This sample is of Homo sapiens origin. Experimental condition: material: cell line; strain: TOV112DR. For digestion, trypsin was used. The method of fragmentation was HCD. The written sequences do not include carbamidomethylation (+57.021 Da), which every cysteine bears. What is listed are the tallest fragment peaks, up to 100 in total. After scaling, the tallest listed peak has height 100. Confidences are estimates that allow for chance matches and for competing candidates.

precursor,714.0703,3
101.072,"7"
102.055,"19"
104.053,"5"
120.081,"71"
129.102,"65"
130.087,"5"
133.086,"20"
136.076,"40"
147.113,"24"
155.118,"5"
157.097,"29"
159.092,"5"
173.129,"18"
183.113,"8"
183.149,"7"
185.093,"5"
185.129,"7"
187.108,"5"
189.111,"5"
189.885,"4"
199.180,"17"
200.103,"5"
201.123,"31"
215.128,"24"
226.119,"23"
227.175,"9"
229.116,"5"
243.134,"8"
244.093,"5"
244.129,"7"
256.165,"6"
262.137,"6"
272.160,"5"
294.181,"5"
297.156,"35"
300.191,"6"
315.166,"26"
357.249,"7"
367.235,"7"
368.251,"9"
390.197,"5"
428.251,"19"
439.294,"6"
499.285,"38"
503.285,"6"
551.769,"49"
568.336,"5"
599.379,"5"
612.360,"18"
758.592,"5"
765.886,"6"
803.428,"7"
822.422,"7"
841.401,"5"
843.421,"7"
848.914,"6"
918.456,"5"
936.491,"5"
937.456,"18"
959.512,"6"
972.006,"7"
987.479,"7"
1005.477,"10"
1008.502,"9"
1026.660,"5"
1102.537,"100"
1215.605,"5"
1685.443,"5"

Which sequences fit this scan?
[Carbamyl]-LSALALLSLLPSDNSVIQDK
Match probability: 0.99

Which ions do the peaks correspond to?
147.11 y1; 262.14 y2; 390.20 y3; 503.29 y4; 803.43 y7; 918.46 y8; 1005.48 y9; 1102.54 y10; 551.77 y10^2+; 1215.61 y11; 157.10 b1; 244.13 b2; 315.17 b3; 428.25 b4; 499.29 b5; 612.36 b6; 130.09 y1-NH3; 987.48 y9-H2O; 226.12 b2-H2O; 297.16 b3-H2O; 129.10 a1; 173.13 internal-LS-CO; 183.11 internal-LS-H2O; 185.09 internal-PS; 185.13 internal-AL; 187.11 internal-SV; 199.18 internal-LL-CO; 201.12 internal-LS; 227.18 internal-LL; 244.09 internal-QD; 256.17 internal-ALA; 272.16 internal-SAL; 300.19 internal-SVI; 101.07 imm(Q)

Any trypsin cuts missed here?
It has none.